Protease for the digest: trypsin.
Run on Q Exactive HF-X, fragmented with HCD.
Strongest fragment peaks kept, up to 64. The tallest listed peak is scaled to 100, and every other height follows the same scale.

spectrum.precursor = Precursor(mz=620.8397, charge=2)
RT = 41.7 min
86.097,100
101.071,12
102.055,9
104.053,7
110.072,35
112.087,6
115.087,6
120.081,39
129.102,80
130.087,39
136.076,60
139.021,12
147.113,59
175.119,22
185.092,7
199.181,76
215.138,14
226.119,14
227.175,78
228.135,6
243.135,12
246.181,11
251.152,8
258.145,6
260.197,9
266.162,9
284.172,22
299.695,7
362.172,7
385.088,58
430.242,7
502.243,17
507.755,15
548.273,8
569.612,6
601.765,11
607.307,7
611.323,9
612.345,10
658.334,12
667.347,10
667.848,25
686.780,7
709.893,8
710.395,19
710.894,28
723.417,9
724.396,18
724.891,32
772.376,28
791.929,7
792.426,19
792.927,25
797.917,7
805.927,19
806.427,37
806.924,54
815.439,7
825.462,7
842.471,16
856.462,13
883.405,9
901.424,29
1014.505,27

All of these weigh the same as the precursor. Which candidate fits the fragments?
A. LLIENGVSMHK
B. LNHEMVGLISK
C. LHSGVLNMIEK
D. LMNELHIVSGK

Choice A, LLIENGVSMHK. Matched ions (b and y): 9 for A, 2 for B, 2 for C and 1 for D.

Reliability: high
Peak assignments: [(86.097, "imm(L/I)"), (102.055, "imm(E)"), (104.053, "imm(M)"), (110.072, "imm(H)"), (129.102, "y1-18"), (130.087, "y1-17"), (147.113, "y1"), (199.181, "a2"), (227.175, "b2"), (266.162, "y2-18"), (284.172, "y2"), (502.243, "y4"), (507.755, "y9^2+"), (658.334, "y6"), (772.376, "y7"), (883.405, "y8-18"), (901.424, "y8"), (1014.505, "y9")]